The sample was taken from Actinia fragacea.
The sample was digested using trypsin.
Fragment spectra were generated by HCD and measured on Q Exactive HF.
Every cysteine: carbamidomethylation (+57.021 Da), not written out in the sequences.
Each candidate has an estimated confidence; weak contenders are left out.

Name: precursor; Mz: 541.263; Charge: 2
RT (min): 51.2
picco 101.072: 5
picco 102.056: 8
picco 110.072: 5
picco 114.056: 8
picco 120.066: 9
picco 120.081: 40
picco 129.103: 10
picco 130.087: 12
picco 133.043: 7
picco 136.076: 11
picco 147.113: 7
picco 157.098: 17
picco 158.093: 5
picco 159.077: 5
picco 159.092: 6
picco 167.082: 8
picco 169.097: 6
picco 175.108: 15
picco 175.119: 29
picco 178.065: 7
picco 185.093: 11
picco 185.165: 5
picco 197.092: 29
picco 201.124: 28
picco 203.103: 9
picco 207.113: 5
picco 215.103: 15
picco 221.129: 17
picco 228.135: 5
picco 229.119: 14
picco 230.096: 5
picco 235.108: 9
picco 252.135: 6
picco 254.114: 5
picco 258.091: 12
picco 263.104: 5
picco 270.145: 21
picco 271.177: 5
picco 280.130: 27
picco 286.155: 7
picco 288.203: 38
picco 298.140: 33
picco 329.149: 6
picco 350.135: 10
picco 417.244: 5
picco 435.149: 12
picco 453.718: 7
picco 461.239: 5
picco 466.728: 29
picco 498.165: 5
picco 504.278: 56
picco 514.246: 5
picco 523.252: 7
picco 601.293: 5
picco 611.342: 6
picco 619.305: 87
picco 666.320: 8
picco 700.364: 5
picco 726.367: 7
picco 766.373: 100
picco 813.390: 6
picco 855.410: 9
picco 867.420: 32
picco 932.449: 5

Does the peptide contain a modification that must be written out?
Yes, as follows: acetylation on the N-terminus.

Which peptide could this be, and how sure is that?
  (ac)-ATTFDSELR (0.99)

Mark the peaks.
{"175.119": "y1 +R", "288.203": "y2 +L", "417.244": "y3 +E", "504.278": "y4 +S", "619.305": "y5 +D", "766.373": "y6 +F", "867.420": "y7 +T", "114.056": "b1 +(ac)-A", "215.103": "b2 +T", "158.093": "y1-NH3", "271.177": "y2-NH3", "601.293": "y5-H2O", "197.092": "b2-H2O", "298.140": "b3-H2O", "175.108": "int. TT-CO", "185.093": "int. TT-H2O", "203.103": "int. TT", "235.108": "int. FD-CO", "263.104": "int. FD", "350.135": "int. FDS", "102.056": "immonium E", "120.081": "immonium F"}

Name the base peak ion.
m/z 766.373 is labelled y6, which refers to the last 6 residues (FDSELR), charge 1+.